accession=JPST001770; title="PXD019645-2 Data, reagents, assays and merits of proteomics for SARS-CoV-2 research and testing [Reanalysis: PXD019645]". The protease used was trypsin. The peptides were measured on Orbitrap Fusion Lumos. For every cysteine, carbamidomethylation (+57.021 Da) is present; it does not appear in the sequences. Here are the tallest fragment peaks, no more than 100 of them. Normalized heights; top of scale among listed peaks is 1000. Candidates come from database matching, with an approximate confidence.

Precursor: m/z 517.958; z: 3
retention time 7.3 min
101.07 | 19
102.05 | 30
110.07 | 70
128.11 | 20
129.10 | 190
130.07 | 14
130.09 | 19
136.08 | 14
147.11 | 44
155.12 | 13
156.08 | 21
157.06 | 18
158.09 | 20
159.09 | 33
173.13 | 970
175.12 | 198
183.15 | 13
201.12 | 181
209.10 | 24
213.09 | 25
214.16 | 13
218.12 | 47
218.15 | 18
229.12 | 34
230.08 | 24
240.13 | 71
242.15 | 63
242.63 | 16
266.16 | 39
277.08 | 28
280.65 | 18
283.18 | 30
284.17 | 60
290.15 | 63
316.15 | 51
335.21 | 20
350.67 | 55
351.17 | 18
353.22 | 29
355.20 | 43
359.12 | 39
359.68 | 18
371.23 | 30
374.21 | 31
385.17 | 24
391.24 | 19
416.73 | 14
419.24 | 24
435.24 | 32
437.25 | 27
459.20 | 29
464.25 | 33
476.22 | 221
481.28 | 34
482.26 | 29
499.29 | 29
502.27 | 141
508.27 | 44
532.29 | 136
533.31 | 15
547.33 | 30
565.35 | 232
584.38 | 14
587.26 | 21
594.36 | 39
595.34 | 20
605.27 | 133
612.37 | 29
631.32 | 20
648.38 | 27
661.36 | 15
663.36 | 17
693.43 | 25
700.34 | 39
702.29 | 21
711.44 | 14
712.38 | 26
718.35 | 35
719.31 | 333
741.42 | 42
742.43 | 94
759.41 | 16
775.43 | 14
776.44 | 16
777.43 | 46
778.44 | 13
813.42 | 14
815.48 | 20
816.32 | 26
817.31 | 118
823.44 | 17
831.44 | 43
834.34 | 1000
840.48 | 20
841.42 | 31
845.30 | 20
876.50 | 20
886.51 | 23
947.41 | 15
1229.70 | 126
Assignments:
y1 147.11
y2 284.17
y5 565.35
y5^2+ 283.18
y6 712.38
y7 841.42
b3 371.23
b4 499.29
b5 612.37
b6 711.44
b7 840.48
y1-H2O 129.10
y1-NH3 130.09
y2-H2O 266.16
y6-CH4SO 648.38
y7-CH4SO 777.43
b2-H2O 240.13
b3-H2O 353.22
b4-H2O 481.28
b4-NH3 482.26
b5-H2O 594.36
b5-NH3 595.34
b6-H2O 693.43
a1 102.05
imm(Q) 101.07
imm(H) 110.07
Ranking:
#1 EKLQIVEM[+15.9949]PLAHK | 90%
Elemental formula: C69H118N18O20S; Calculated monoisotopic mass: 1550.8490 Da; Intensity explained: 19%; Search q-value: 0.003; Neutral mass: 1550.852 Da
Probable co-eluting peptide: SLDNEWDR (2+, m/z 517.73): y1 175.12, b2 201.12, y2 290.15, y3 476.22, y4 605.27, y5 719.31, y6 834.34